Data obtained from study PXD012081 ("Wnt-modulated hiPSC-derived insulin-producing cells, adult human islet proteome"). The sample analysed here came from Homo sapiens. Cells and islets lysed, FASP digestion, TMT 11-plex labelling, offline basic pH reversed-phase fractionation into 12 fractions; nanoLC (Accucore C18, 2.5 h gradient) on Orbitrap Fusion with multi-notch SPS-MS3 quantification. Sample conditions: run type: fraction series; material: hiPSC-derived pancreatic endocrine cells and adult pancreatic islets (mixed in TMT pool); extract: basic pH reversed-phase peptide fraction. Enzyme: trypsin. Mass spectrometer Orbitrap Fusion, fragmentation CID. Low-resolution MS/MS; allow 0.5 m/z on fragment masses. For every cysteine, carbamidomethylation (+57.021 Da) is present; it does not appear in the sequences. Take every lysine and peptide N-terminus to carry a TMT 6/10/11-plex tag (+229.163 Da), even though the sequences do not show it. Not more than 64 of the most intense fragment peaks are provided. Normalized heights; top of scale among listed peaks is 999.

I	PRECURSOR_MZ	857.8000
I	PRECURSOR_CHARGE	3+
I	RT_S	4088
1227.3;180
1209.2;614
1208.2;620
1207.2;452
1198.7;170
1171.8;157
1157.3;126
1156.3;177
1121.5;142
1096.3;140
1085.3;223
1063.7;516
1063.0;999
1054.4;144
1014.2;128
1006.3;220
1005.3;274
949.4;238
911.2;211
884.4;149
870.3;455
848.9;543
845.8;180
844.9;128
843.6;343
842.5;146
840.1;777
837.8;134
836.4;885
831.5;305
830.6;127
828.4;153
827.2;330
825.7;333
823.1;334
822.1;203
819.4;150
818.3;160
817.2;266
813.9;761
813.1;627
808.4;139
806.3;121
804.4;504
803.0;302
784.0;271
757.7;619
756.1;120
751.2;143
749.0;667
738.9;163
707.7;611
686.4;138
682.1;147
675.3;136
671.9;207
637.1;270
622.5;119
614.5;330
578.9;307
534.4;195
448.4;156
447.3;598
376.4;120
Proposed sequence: TYQESEEIKSNELDAK
Confidence: firm
Could also be: none in contention
Chemical formula: C103[13C]12H186N23[15N]3O39
Intensity explained: 25%
Cleavages seen: 10 of 15
Organism: Homo sapiens
Assignments: 376.4 = y1 or b4++, 447.3 = y2, 448.4 = y2 isotope, 675.3 = y4, 682.1 = y8++, 751.2 = b4, 784.0 = b9++, 803.0 = y10++, 804.4 = y5, 827.2 = b10++, 884.4 = b11++, 911.2 = y12++, 949.4 = b6-H2O or b12++, 1005.3 = y7 or b13++, 1063.0 = b14++, 1096.3 = b7, 1121.5 = y15++